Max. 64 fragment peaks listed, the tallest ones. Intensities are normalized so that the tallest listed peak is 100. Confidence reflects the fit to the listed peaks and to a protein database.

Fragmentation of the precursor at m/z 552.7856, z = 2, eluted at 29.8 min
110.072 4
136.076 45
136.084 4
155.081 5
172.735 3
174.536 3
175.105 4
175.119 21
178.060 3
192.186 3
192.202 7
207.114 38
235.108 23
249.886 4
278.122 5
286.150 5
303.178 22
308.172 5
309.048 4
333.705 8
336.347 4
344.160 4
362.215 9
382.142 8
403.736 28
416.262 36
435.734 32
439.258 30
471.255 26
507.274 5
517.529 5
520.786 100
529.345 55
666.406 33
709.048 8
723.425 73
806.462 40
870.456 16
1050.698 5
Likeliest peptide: YAM[+15.9949]GHLIQR, probability 99%
PTMs: oxidation on M3
Molecular formula: C48H77N15O13S
Calculated monoisotopic mass: 1103.5546 Da
Precursor error: +1.9 ppm
Intensity explained: 86%
Protein match: Tumor necrosis factor ligand superfamily member 13B (TNFSF13B, Q9Y275)
Species: Homo sapiens
Measured neutral mass: 1103.557 Da
Order not fixed by the main ion series: none
Matched peaks:
110.072 4 immonium H
136.076 45 immonium Y
136.084 4 ?
155.081 5 ?
172.735 3 ?
174.536 3 ?
175.105 4 ?
175.119 21 y1
178.060 3 ?
192.186 3 ?
192.202 7 ?
207.114 38 a2
235.108 23 b2
249.886 4 ?
278.122 5 ?
286.150 5 y2-NH3
303.178 22 y2
308.172 5 internal GHL
309.048 4 ?
333.705 8 y5 2+
336.347 4 ?
344.160 4 ?
362.215 9 y6 2+
382.142 8 b3
403.736 28 y7-CH4SO 2+
416.262 36 y3
435.734 32 y7 2+
439.258 30 ?
471.255 26 y8 2+
507.274 5 ?
517.529 5 ?
520.786 100 precursor-CH4SO 2+
529.345 55 y4
666.406 33 y5
709.048 8 ?
723.425 73 y6
806.462 40 y7-CH4SO
870.456 16 y7
1050.698 5 ?

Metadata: The sample derives from Homo sapiens. The method of fragmentation was HCD.